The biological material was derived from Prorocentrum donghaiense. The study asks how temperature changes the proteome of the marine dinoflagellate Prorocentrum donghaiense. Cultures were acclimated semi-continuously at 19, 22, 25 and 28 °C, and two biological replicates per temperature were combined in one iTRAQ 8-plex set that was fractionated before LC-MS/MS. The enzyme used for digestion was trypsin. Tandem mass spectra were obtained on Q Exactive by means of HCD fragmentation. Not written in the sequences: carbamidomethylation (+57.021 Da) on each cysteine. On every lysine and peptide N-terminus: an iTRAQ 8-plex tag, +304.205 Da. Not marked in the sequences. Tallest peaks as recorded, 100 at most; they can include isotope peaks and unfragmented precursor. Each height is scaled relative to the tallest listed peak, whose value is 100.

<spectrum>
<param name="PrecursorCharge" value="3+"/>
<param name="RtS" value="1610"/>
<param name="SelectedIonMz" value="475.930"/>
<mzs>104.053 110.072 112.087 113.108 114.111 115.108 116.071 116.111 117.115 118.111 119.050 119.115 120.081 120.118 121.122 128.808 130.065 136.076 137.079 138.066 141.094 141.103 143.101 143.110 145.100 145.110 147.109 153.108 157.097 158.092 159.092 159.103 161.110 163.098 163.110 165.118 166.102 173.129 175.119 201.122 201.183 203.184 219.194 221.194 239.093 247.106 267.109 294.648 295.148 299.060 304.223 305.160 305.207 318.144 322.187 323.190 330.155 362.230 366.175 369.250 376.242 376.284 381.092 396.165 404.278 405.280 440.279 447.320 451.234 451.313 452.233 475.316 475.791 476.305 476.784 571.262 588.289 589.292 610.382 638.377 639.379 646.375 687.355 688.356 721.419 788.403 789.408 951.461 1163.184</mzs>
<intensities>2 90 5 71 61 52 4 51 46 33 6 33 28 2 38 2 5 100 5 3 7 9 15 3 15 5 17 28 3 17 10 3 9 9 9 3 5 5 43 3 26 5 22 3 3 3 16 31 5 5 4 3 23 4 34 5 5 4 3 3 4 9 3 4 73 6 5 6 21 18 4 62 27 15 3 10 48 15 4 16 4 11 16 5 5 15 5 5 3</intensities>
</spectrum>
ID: VAYTVHEFR
Conf.: very high
Next best: n/a
Theoretical neutral mass: 1424.7719 Da; Share of listed intensity explained: 69%; Backbone bonds with an ion: 8 of 8; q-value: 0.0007; Protein match: Uncharacterized protein (PCOR1329_LOCUS21797, A0ABN9RLC5); Measured neutral mass: 1424.768 Da; Order not shown by the fragments: none
Fragment matches: 110.072 imm. H, 112.087 imm. R-17, 113.108 reporter ion, 114.111 reporter ion, 115.108 reporter ion, 116.111 reporter ion, 117.115 reporter ion, 118.111 reporter ion, 119.115 reporter ion, 120.118 reporter ion, 121.122 reporter ion, 136.076 imm. Y, 137.079 imm. Y+i, 158.092 y1-17, 173.129 internal TV-28, 175.119 y1, 201.122 internal TV, 267.109 internal HE, 294.648 y4^2, 295.148 y4^2+i, 305.160 y2-17, 322.187 y2, 323.190 y2+i, 366.175 internal VHE, 376.284 a1, 404.278 b1, 405.280 b1+i, 447.320 a2, 451.234 y3, 452.233 y3+i, 571.262 y4-17, 588.289 y4, 589.292 y4+i, 610.382 a3, 638.377 b3, 639.379 b3+i, 687.355 y5, 688.356 y5+i, 721.419 b4-18, 788.403 y6, 789.408 y6+i, 951.461 y7